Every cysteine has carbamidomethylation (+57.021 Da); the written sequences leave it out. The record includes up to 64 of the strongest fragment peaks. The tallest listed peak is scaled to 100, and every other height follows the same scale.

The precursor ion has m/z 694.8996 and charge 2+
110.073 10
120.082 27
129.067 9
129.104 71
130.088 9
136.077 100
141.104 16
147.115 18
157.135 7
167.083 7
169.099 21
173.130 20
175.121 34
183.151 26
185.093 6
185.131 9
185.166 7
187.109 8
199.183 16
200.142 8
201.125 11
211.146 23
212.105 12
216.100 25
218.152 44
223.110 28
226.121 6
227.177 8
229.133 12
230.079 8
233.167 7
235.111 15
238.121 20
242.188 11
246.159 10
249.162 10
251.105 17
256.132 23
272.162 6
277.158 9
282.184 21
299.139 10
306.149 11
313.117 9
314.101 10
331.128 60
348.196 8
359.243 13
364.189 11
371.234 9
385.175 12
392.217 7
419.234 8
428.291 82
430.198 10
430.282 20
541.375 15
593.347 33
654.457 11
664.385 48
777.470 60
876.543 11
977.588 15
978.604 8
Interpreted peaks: none made
Likeliest peptide: no reliable match

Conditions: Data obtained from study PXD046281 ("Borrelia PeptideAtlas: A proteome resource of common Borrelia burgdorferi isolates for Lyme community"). The sample was sourced from Borreliella burgdorferi. Conditions of this sample: strain: B31; time: stationary phase; method: Q Exactive.